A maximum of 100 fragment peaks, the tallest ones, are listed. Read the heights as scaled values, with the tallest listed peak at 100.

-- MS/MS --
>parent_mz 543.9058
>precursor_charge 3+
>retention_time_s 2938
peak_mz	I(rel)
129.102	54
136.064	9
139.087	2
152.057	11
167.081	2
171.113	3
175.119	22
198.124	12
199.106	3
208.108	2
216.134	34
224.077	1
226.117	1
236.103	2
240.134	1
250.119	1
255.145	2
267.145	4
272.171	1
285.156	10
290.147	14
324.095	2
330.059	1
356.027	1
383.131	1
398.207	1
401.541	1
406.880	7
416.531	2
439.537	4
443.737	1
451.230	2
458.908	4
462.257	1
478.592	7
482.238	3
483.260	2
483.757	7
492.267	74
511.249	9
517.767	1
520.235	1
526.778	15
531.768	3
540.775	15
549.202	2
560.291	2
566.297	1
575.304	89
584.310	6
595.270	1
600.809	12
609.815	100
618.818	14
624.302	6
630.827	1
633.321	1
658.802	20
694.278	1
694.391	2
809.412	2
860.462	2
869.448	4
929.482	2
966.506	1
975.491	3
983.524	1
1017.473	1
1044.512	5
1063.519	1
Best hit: SKS(+79.97)PS(+79.97)PPRLTEDR (highly likely, 95%)
Elemental formula: C61H106N20O28P2; Calculated monoisotopic mass: 1628.6961 Da; Share of listed intensity explained: 53%; Bond coverage: 8 of 12; Species: Homo sapiens; Neutral mass: 1628.696 Da; Order not shown by the fragments: S1-K2, P4-S5, P7-R8, T10-E11
Marked peaks:
ion	m/z
y1	175.119
b2-H2O	198.124
b2-NH3	199.106
b2	216.134
b3-H3PO4	285.156
y2	290.147
b5^2	324.095
b3	383.131
y10^3	416.531
y7^2	443.737
y8-H2O^2	483.260
y8-NH3^2	483.757
y8^2	492.267
p-H3PO4^3	511.249
y4	520.235
y9-H3PO4^2	526.778
b5-H3PO4	549.202
y10-H3PO4^2	575.304
y10^2	624.302
y5	633.321
y11-H3PO4^2	658.802
int(PPRLTE)	694.391
y7-NH3	869.448
y8-NH3	966.506
y8	983.524

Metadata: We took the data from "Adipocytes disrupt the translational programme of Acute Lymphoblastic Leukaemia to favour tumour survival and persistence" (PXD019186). The sample was sourced from Homo sapiens. Experimental condition: strain: Nalm-6; material: leukaemia cells isolated from co-culture; health: acute lymphoblastic leukaemia; medium: RPMI 1640 with 10% FBS; extract: phosphopeptides (TiO2 enrichment). Protease for the digest: trypsin. Instrument for these spectra: Q Exactive.